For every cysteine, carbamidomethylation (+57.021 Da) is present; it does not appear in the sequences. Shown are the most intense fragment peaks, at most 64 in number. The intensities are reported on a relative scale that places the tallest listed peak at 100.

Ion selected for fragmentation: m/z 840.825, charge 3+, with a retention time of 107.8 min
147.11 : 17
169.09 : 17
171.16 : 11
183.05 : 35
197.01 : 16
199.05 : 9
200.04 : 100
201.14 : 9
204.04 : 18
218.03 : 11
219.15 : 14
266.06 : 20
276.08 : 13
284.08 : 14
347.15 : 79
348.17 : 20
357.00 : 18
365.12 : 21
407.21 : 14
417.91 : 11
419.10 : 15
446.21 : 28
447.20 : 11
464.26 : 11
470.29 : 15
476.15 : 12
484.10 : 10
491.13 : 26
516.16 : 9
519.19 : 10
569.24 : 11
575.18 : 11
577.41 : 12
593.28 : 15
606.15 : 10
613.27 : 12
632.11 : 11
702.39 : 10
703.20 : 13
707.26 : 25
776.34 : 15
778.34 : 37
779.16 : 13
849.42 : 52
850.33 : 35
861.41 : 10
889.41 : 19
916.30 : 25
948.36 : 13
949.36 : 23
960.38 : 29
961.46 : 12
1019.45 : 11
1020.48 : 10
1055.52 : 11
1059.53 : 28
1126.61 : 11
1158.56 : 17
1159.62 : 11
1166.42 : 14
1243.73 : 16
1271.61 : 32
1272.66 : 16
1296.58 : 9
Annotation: 147.11 -> y1+, 204.04 -> y2+, 464.26 -> y4+, 577.41 -> y5+, 419.10 -> b3+, 516.16 -> b4+, 776.34 -> b6+, 889.41 -> b7+, 960.38 -> b8+, 1059.53 -> b9+, 1158.56 -> b10+, 1271.61 -> b11+, 446.21 -> y4-H2O+, 861.41 -> a7+, 961.46 -> b8+ iso1, 1159.62 -> b10+ iso1, 1272.66 -> b11+ iso1
Likeliest peptide: FDRPFLIAVVLKDTQSIIFLGK
Estimated probability: 0.99
Monoisotopic mass: 2519.4516 Da; Matched intensity: 25%; Precursor neutral mass: 2519.453 Da; Order not shown by the fragments: F1-R3, F5-L6, K12-I17, F19-L20

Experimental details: Digested with trypsin. Fragmentation type: HCD. Fragments were measured at unit resolution, so match them within 0.5 m/z.